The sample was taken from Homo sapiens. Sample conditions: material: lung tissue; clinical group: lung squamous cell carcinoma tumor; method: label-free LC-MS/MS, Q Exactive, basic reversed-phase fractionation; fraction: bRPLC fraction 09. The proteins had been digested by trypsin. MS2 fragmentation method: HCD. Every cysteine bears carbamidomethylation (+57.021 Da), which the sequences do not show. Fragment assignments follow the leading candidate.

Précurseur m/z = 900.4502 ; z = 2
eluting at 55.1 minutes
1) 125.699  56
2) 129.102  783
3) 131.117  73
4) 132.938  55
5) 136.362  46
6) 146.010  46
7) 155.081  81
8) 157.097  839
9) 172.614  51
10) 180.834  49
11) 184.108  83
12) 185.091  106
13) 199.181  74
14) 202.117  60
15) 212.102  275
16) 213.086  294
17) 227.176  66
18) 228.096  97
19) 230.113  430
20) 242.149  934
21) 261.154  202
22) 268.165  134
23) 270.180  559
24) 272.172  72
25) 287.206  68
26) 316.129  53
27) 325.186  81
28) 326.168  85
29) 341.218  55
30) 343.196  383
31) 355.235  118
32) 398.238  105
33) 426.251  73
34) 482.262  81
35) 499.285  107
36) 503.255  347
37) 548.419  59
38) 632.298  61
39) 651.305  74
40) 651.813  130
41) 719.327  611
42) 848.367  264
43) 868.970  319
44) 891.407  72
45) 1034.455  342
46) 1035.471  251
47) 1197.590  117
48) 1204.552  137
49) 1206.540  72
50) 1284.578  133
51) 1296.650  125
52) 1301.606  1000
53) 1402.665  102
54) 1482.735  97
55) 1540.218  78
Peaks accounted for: 261.154: y2, 503.255: y4, 632.298: y5, 719.327: y6, 848.367: y7, 1034.455: y8, 1204.552: y10, 1301.606: y11, 651.305: y11²⁺, 1402.665: y12, 157.097: b1, 270.180: b2, 398.238: b3, 499.285: b4, 1284.578: y11-NH3, 482.262: b4-NH3, 129.102: a1, 155.081: internal PG, 202.117: internal QT-CO, 212.102: internal QT-H2O, 230.113: internal QT, 242.149: internal IQ, 268.165: internal PGL, 316.129: internal WE, 325.186: internal IQT-H2O, 343.196: internal IQT
Top hit: (+43.01)-IIQTPGLWESENQNK
Estimated probability: 99%
PTMs: carbamylation on the N-terminus; Chemical formula: C78H122N22O27; Explained intensity: 74%; Protein match: Ras-related protein Rab-18 (RAB18, Q9NP72); Location: 169-183; Organism: Homo sapiens; Order not fixed by the main ion series: G6-L7, N12-Q13, N14-K15